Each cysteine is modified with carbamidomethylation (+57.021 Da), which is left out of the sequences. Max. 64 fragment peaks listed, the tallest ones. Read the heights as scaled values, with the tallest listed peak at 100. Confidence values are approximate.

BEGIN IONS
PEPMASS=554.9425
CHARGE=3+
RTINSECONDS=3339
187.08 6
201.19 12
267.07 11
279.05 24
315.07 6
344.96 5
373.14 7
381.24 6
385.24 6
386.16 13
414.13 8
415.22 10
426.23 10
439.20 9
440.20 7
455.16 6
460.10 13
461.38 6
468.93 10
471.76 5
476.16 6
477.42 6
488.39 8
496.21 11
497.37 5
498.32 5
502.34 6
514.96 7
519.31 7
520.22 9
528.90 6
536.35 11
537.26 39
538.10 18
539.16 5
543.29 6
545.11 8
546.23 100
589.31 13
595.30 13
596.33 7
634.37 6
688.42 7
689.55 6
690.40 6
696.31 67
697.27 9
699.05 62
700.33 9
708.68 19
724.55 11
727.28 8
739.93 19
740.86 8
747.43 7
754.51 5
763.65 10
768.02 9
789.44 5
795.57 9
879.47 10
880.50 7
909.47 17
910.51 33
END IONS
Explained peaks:
b2: 267.07
y8 2+: 468.93
b8 2+: 488.39
y5: 589.31
y6: 688.42
y12 2+: 699.05
b6: 727.28
y13 2+: 763.65
y7: 789.44
Hits:
  HEPFTDFTVEANKK 0.99
PTMs: none; Chemical formula: C75H111N19O24; Error: +0.4 ppm; Share of listed intensity explained: 16%; Bonds covered: 6 of 13; Source protein: 1-pyrroline-5-carboxylate dehydrogenase (rocA, A0A7V9ZA40); Location: 7-20; Species: Thermaerobacillus caldiproteolyticus

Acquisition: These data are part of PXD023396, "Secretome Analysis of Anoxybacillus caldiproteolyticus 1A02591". Species sampled: Thermaerobacillus caldiproteolyticus. Sample conditions: strain: 1A02591; material: culture supernatant (secretome); medium: casein medium (0.3% casein, 0.2% yeast extract, artificial seawater, pH 7.5); time: 12 h growth at 55°C; extract: TCA/acetone precipitated proteins, trypsin digest; genome: JAEILW000000000. enzyme=trypsin. Instrument: LTQ Orbitrap Elite, CID. Fragments were measured at unit resolution, so match them within 0.5 m/z.